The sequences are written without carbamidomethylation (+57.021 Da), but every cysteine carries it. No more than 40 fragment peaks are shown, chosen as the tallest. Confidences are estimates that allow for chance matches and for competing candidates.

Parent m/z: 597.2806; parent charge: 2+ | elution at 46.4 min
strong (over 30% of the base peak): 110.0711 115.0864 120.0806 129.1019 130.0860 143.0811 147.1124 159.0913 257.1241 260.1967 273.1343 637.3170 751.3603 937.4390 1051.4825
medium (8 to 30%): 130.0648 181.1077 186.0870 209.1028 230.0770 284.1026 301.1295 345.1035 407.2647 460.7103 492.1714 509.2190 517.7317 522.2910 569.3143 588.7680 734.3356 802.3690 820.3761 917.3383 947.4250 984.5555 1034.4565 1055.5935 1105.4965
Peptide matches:
  AANWNDDFIK (high)
Mods: none | Molecular formula: C54H76N14O17 | Theoretical neutral mass: 1192.5513 Da | Observed mass: 1192.547 Da | Residues whose order the peaks leave open: none
Ion assignments:
a_2: 115.0864
Imm-F: 120.0806
y_1-H2O: 129.1019
y_1-NH3: 130.0860
b_2: 143.0811
y_1: 147.1124
Imm-W: 159.0913
int(AN): 186.0870
int(ND): 230.0770
b_3: 257.1241
y_2: 260.1967
int(NW-CO): 273.1343
int(NW): 301.1295
int(NDD): 345.1035
y_3: 407.2647
y_7-NH3(2+): 460.7103
int(NDDF): 492.1714
y_8-NH3(2+): 517.7317
y_4: 522.2910
p-NH3(2+): 588.7680
y_5: 637.3170
y_6-NH3: 734.3356
y_6: 751.3603
b_8-NH3: 917.3383
y_7: 937.4390
y_8-NH3: 1034.4565
y_8: 1051.4825
y_9-NH3: 1105.4965

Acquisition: Recorded for this sample: organism: Brassica napus; material: rapeseed protein isolate; extract: alkaline extraction, acid precipitation, soluble at pH 7.2, ultrafiltration 3 kDa. Digest: trypsin. These are HCD spectra acquired on Orbitrap Exploris 480.